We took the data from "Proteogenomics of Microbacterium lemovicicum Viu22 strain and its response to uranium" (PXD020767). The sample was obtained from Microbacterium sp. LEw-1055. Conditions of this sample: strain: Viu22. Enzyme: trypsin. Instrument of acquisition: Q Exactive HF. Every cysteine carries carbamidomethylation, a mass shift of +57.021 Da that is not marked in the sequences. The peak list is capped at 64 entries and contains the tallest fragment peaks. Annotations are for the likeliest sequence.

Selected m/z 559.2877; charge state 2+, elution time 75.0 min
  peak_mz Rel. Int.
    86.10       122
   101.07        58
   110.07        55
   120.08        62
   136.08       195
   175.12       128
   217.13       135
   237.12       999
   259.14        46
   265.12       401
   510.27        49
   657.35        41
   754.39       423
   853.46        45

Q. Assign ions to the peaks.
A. a2+ = 237.12, y6+ = 754.39, b2+ = 265.12, imm Y = 136.08, y1+ = 175.12, imm F = 120.08, y4+ = 510.27, y2-NH3+ = 259.14, y7+ = 853.46

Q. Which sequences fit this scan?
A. TYVPFSFTR
Estimated probability: 99%
Runners-up: none

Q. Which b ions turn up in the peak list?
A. b2.

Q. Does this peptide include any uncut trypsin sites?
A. Missed cleavages: none.

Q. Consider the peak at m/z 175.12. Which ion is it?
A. m/z 175.12 is y1+: the last residue (R), charge 1+.

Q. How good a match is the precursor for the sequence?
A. That is an error of +0.4 ppm, since the calculated m/z is 559.2875.